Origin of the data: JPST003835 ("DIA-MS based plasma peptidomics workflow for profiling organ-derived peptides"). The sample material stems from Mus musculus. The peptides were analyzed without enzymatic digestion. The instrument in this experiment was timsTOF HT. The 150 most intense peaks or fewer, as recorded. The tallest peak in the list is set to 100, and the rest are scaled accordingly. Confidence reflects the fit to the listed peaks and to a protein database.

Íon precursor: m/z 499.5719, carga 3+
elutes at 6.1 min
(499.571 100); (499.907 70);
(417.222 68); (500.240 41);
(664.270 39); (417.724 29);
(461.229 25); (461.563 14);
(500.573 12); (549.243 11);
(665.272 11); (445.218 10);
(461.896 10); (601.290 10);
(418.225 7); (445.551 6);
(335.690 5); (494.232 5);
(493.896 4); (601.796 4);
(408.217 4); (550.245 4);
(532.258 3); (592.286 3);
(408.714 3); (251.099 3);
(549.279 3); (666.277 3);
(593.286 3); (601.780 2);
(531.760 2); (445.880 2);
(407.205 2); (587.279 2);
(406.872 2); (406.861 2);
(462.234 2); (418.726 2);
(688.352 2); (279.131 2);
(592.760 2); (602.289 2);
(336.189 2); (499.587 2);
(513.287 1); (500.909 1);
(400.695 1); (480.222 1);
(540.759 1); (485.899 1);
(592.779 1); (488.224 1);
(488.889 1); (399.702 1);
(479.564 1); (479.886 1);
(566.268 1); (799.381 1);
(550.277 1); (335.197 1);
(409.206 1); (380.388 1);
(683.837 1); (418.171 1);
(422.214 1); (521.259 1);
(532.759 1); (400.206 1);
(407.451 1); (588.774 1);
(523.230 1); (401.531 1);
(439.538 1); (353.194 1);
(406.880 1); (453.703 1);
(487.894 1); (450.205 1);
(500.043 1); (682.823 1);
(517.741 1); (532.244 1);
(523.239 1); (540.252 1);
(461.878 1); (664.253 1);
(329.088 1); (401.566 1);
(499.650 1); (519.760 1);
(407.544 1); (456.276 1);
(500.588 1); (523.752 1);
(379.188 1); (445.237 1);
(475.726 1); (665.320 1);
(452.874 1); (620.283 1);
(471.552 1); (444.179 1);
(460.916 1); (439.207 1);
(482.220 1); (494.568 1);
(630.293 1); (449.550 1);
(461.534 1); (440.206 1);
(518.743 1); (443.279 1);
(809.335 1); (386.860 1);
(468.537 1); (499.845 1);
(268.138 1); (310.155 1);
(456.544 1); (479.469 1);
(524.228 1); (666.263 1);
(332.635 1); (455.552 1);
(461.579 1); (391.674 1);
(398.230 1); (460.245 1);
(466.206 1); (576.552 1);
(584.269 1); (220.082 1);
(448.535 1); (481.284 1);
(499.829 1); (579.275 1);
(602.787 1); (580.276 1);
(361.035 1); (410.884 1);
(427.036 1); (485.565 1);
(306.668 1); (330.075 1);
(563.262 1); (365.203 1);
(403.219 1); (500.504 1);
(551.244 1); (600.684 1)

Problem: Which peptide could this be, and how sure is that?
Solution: DYRNDQRNRPY [almost certain, 99%]

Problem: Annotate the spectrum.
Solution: y2 (279.131) | b5++ (332.635) | y5++ (353.194) | y9+++ (406.872) | a3 (407.205) | y6-NH3++ (408.714) | y6++ (417.222) | y6++ iso1 (417.724) | b3-NH3 (418.171) | y6++ iso2 (418.225) | y6++ iso3 (418.726) | y10+++ (461.229) | y10+++ iso1 (461.563) | y10+++ iso2 (461.896) | y10+++ iso3 (462.234) | b7-NH3++ (466.206) | parent-NH3+++ (493.896) | parent-NH3+++ iso1 (494.232) | parent-NH3+++ iso2 (494.568) | parent+++ (499.571) | b8-NH3++ (523.230) | y8++ (531.760) | y4-NH3 (532.258) | b4 (549.243) | y4 (549.279) | b4 iso1 (550.245) | y4 iso1 (550.277) | b4 iso2 (551.244) | y9-NH3++ (601.290) | y9-NH3++ iso1 (601.796) | b5 (664.270) | b5 iso1 (665.272) | b5 iso2 (666.277) | y10-NH3++ (682.823) | y5-NH3 (688.352)